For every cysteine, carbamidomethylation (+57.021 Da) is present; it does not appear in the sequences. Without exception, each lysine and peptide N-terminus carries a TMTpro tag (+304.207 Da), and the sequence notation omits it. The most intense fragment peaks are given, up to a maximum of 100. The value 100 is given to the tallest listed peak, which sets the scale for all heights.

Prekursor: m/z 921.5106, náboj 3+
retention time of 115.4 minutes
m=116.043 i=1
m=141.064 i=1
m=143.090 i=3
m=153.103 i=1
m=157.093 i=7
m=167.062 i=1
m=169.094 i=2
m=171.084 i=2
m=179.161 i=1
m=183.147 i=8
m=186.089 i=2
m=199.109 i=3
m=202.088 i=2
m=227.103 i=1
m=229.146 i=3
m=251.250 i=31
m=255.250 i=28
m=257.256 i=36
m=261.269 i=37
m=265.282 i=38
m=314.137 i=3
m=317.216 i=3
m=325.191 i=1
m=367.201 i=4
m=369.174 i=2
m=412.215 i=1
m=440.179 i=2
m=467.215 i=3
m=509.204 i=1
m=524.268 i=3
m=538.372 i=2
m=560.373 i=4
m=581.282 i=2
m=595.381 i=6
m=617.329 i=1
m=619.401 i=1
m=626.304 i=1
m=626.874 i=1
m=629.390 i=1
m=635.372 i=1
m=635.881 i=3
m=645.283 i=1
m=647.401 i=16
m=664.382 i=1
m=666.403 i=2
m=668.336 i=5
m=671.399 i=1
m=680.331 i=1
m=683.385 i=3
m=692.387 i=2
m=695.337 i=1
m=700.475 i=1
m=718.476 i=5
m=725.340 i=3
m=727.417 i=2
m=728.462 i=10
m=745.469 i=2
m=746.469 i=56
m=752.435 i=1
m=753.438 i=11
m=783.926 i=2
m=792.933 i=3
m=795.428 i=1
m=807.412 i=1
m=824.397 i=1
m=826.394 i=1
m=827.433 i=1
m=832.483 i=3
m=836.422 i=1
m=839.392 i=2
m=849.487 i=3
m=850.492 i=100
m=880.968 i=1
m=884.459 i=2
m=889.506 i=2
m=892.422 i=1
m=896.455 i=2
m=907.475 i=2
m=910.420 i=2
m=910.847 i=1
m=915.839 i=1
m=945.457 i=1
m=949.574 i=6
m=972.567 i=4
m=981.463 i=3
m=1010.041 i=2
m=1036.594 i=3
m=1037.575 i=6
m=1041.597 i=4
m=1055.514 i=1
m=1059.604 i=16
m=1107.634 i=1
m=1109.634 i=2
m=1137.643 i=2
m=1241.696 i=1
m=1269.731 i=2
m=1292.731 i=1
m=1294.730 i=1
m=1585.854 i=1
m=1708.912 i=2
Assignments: y3 595.38, y4 666.40, y5 753.44, y6 850.49, y7 949.57, y8 1036.59, y9 1107.63, y12 1292.73, b3 560.37, b4 647.40, b5 746.47, b7 972.57, b8 1059.60, b10 1269.73, y4-NH3²⁺ 325.19, y6-H2O 832.48, y16-NH3²⁺ 795.43, b4-H2O 629.39, b5-H2O 728.46, b8-H2O 1041.60, b17-H2O 1708.91, a5 718.48, precursor-NH3³⁺ 915.84, internal GGA 186.09, internal PE-CO 199.11, internal PE 227.10, internal PES 314.14, internal PLGGS 412.22, internal PESPL 524.27
ID: LAASVPESPLGGSGGAASVPSAGSK (0.99)
Modified residues: only the fixed ones | Molecular formula: C107[13C]14H202N28[15N]4O40 | Precursor error: -0.3 ppm | Share of listed intensity explained: 47% | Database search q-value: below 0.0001 | Measured neutral mass: 2761.510 Da | Order taken from the database: L1-A3, P6-E7, P9-L10, G11-S13, G14-A16, G23-K25

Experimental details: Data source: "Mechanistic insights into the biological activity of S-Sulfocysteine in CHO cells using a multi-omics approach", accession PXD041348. Sample: Cricetulus griseus. The protein sample was treated with trypsin for digestion. The instrument was timsTOF Pro.